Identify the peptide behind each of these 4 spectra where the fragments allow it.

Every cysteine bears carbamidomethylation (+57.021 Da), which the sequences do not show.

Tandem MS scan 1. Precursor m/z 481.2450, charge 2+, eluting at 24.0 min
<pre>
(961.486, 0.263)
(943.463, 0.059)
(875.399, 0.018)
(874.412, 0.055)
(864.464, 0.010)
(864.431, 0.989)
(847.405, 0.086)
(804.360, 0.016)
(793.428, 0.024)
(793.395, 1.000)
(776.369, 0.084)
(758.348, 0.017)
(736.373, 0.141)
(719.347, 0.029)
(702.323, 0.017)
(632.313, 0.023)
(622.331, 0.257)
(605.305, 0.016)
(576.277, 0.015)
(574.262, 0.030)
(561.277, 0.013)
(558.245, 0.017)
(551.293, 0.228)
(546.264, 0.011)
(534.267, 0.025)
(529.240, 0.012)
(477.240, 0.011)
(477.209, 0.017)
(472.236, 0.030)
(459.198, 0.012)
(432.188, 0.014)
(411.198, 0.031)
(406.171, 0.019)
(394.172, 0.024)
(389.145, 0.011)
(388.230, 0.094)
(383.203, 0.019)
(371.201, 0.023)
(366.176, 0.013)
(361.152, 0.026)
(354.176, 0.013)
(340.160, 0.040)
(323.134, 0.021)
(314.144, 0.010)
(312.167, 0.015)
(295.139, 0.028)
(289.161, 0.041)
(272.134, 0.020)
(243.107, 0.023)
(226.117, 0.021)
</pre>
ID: PAGNAYVNR
Match probability: 0.99
Error: -2.4 ppm
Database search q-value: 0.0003
Source protein: Bifunctional protein PutA (putA, A0A0H3C5Q1)
Protein positions: 966-974
Specificity: one end was not made by the enzyme
Assignments:
<pre>
(961.486, 0.263) (p)
(943.463, 0.059) (?)
(875.399, 0.018) (?)
(874.412, 0.055) (?)
(864.464, 0.010) (?)
(864.431, 0.989) (y8)
(847.405, 0.086) (y8-NH3)
(804.360, 0.016) (?)
(793.428, 0.024) (?)
(793.395, 1.000) (y7)
(776.369, 0.084) (y7-NH3)
(758.348, 0.017) (?)
(736.373, 0.141) (y6)
(719.347, 0.029) (y6-NH3)
(702.323, 0.017) (?)
(632.313, 0.023) (?)
(622.331, 0.257) (y5)
(605.305, 0.016) (y5-NH3)
(576.277, 0.015) (?)
(574.262, 0.030) (b6)
(561.277, 0.013) (?)
(558.245, 0.017) (?)
(551.293, 0.228) (y4)
(546.264, 0.011) (a6)
(534.267, 0.025) (y4-NH3)
(529.240, 0.012) (?)
(477.240, 0.011) (?)
(477.209, 0.017) (?)
(472.236, 0.030) (p-H2O 2+)
(459.198, 0.012) (?)
(432.188, 0.014) (?)
(411.198, 0.031) (b5)
(406.171, 0.019) (GNAY internal)
(394.172, 0.024) (b5-NH3)
(389.145, 0.011) (?)
(388.230, 0.094) (y3)
(383.203, 0.019) (a5)
(371.201, 0.023) (y3-NH3)
(366.176, 0.013) (?)
(361.152, 0.026) (?)
(354.176, 0.013) (?)
(340.160, 0.040) (b4)
(323.134, 0.021) (b4-NH3)
(314.144, 0.010) (AGNA internal)
(312.167, 0.015) (a4)
(295.139, 0.028) (?)
(289.161, 0.041) (y2)
(272.134, 0.020) (y2-NH3)
(243.107, 0.023) (AGN internal)
(226.117, 0.021) (b3)
</pre>

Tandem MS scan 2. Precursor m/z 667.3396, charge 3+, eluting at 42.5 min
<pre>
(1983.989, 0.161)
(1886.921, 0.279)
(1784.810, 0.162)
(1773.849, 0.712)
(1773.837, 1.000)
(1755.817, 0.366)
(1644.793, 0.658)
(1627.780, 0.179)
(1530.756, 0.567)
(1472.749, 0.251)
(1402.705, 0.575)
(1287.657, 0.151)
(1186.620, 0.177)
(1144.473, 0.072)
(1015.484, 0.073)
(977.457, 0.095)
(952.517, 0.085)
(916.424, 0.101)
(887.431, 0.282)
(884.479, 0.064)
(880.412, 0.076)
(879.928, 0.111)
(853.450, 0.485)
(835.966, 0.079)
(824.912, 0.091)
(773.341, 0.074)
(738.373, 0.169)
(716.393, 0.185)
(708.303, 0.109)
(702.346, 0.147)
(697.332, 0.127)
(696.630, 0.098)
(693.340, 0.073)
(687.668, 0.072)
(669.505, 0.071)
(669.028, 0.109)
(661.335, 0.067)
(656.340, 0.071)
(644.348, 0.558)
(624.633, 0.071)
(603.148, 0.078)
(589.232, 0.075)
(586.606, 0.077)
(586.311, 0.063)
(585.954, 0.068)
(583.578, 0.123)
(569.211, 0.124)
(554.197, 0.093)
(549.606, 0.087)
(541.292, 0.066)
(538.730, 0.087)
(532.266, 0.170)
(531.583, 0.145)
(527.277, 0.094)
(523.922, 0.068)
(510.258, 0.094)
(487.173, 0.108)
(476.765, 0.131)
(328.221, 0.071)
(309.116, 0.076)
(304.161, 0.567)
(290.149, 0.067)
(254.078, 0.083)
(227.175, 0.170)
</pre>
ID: LLENGAN[Deamidated]TSFVHALLDER
Match probability: 0.75
Could also be: LLEN[Deamidated]GANTSFVHALLDER (0.20)
The peaks do not settle the modification site.
Source protein: Bifunctional protein PutA (putA, A0A0H3C5Q1)
Protein positions: 459-476
Assignments, assuming the first:
<pre>
(1983.989, 0.161) (?)
(1886.921, 0.279) (y17)
(1784.810, 0.162) (?)
(1773.849, 0.712) (?)
(1773.837, 1.000) (y16)
(1755.817, 0.366) (y16-H2O)
(1644.793, 0.658) (y15)
(1627.780, 0.179) (y15-NH3)
(1530.756, 0.567) (y14)
(1472.749, 0.251) (?)
(1402.705, 0.575) (y12)
(1287.657, 0.151) (y11)
(1186.620, 0.177) (y10)
(1144.473, 0.072) (?)
(1015.484, 0.073) (?)
(977.457, 0.095) (?)
(952.517, 0.085) (y8)
(916.424, 0.101) (?)
(887.431, 0.282) (y16 2+)
(884.479, 0.064) (?)
(880.412, 0.076) (?)
(879.928, 0.111) (?)
(853.450, 0.485) (y7)
(835.966, 0.079) (?)
(824.912, 0.091) (?)
(773.341, 0.074) (?)
(738.373, 0.169) (?)
(716.393, 0.185) (y6)
(708.303, 0.109) (?)
(702.346, 0.147) (?)
(697.332, 0.127) (?)
(696.630, 0.098) (?)
(693.340, 0.073) (y12-NH3 2+)
(687.668, 0.072) (?)
(669.505, 0.071) (?)
(669.028, 0.109) (?)
(661.335, 0.067) (p-H2O 3+)
(656.340, 0.071) (?)
(644.348, 0.558) (y11 2+)
(624.633, 0.071) (?)
(603.148, 0.078) (?)
(589.232, 0.075) (?)
(586.606, 0.077) (?)
(586.311, 0.063) (?)
(585.954, 0.068) (?)
(583.578, 0.123) (?)
(569.211, 0.124) (?)
(554.197, 0.093) (?)
(549.606, 0.087) (?)
(541.292, 0.066) (y9-H2O 2+)
(538.730, 0.087) (?)
(532.266, 0.170) (y4)
(531.583, 0.145) (?)
(527.277, 0.094) (b5)
(523.922, 0.068) (?)
(510.258, 0.094) (b5-NH3)
(487.173, 0.108) (?)
(476.765, 0.131) (y8 2+)
(328.221, 0.071) (a3)
(309.116, 0.076) (?)
(304.161, 0.567) (y2)
(290.149, 0.067) (?)
(254.078, 0.083) (?)
(227.175, 0.170) (b2)
</pre>

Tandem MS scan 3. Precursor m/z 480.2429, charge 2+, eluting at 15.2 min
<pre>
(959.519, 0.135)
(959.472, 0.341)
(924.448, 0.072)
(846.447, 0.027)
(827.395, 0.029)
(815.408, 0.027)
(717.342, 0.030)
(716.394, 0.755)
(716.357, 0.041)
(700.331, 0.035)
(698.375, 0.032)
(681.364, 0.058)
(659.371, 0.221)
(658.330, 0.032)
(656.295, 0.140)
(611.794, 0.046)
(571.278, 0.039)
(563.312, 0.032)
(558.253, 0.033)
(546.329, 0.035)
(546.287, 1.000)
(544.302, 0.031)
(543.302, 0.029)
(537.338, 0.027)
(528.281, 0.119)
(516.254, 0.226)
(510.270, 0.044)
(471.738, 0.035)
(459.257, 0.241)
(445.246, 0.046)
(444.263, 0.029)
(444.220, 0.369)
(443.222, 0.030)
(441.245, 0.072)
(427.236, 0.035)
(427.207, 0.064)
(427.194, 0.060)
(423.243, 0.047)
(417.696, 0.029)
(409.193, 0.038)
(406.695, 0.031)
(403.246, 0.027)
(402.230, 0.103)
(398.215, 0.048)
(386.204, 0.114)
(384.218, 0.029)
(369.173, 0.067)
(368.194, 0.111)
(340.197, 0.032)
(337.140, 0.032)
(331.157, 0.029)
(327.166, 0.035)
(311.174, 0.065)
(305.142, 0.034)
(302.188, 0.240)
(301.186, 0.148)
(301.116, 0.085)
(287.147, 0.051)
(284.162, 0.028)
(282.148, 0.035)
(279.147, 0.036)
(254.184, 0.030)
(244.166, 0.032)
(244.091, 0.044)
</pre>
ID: GGEGLSGTGPK
Match probability: 0.99
Error: -0.8 ppm
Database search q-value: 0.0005
Source protein: Bifunctional protein PutA (putA, A0A0H3C5Q1)
Protein positions: 987-997
Specificity: one end was not made by the enzyme
Assignments:
<pre>
(959.519, 0.135) (?)
(959.472, 0.341) (p)
(924.448, 0.072) (?)
(846.447, 0.027) (?)
(827.395, 0.029) (?)
(815.408, 0.027) (?)
(717.342, 0.030) (?)
(716.394, 0.755) (y8)
(716.357, 0.041) (?)
(700.331, 0.035) (?)
(698.375, 0.032) (y8-H2O)
(681.364, 0.058) (?)
(659.371, 0.221) (y7)
(658.330, 0.032) (?)
(656.295, 0.140) (?)
(611.794, 0.046) (?)
(571.278, 0.039) (?)
(563.312, 0.032) (?)
(558.253, 0.033) (b7)
(546.329, 0.035) (?)
(546.287, 1.000) (y6)
(544.302, 0.031) (?)
(543.302, 0.029) (?)
(537.338, 0.027) (?)
(528.281, 0.119) (y6-H2O)
(516.254, 0.226) (?)
(510.270, 0.044) (?)
(471.738, 0.035) (?)
(459.257, 0.241) (y5)
(445.246, 0.046) (?)
(444.263, 0.029) (?)
(444.220, 0.369) (?)
(443.222, 0.030) (y10-NH3 2+)
(441.245, 0.072) (y5-H2O)
(427.236, 0.035) (?)
(427.207, 0.064) (?)
(427.194, 0.060) (?)
(423.243, 0.047) (?)
(417.696, 0.029) (?)
(409.193, 0.038) (?)
(406.695, 0.031) (?)
(403.246, 0.027) (?)
(402.230, 0.103) (y4)
(398.215, 0.048) (?)
(386.204, 0.114) (?)
(384.218, 0.029) (y4-H2O)
(369.173, 0.067) (?)
(368.194, 0.111) (?)
(340.197, 0.032) (?)
(337.140, 0.032) (?)
(331.157, 0.029) (?)
(327.166, 0.035) (?)
(311.174, 0.065) (?)
(305.142, 0.034) (?)
(302.188, 0.240) (?)
(301.186, 0.148) (y3)
(301.116, 0.085) (b4)
(287.147, 0.051) (?)
(284.162, 0.028) (y3-NH3)
(282.148, 0.035) (?)
(279.147, 0.036) (?)
(254.184, 0.030) (?)
(244.166, 0.032) (y2)
(244.091, 0.044) (b3)
</pre>

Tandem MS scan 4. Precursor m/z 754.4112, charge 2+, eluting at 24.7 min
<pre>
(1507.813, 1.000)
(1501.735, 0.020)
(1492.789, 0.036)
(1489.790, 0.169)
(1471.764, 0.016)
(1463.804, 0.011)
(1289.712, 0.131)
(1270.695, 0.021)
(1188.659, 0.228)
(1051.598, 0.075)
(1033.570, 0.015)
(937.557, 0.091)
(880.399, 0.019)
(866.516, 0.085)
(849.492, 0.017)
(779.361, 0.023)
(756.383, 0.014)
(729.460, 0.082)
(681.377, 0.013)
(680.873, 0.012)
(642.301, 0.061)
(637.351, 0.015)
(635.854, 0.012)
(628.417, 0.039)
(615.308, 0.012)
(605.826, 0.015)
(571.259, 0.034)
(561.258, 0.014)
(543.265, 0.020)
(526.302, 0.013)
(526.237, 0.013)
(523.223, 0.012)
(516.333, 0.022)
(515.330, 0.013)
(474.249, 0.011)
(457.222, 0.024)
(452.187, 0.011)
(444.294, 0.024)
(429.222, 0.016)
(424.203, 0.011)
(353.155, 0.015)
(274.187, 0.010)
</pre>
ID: FATHNAHTLAAVVR
Match probability: 0.99
Error: +1.5 ppm
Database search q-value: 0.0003
Source protein: Bifunctional protein PutA (putA, A0A0H3C5Q1)
Protein positions: 392-405
Specificity: one end was not made by the enzyme
Assignments:
<pre>
(1507.813, 1.000) (p)
(1501.735, 0.020) (?)
(1492.789, 0.036) (?)
(1489.790, 0.169) (?)
(1471.764, 0.016) (?)
(1463.804, 0.011) (?)
(1289.712, 0.131) (y12)
(1270.695, 0.021) (?)
(1188.659, 0.228) (y11)
(1051.598, 0.075) (y10)
(1033.570, 0.015) (y10-H2O)
(937.557, 0.091) (y9)
(880.399, 0.019) (b8)
(866.516, 0.085) (y8)
(849.492, 0.017) (y8-NH3)
(779.361, 0.023) (b7)
(756.383, 0.014) (?)
(729.460, 0.082) (y7)
(681.377, 0.013) (y13 2+ isotope)
(680.873, 0.012) (y13 2+)
(642.301, 0.061) (b6)
(637.351, 0.015) (?)
(635.854, 0.012) (?)
(628.417, 0.039) (y6)
(615.308, 0.012) (?)
(605.826, 0.015) (?)
(571.259, 0.034) (b5)
(561.258, 0.014) (?)
(543.265, 0.020) (a5)
(526.302, 0.013) (y10 2+)
(526.237, 0.013) (?)
(523.223, 0.012) (?)
(516.333, 0.022) (?)
(515.330, 0.013) (y5)
(474.249, 0.011) (?)
(457.222, 0.024) (b4)
(452.187, 0.011) (?)
(444.294, 0.024) (y4)
(429.222, 0.016) (a4)
(424.203, 0.011) (?)
(353.155, 0.015) (THN internal)
(274.187, 0.010) (y2)
</pre>

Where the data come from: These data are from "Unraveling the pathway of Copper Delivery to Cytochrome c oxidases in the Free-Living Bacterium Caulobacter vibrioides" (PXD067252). Sample origin: Caulobacter vibrioides NA1000. Proteins were digested with trypsin. The instrument was timsTOF Pro.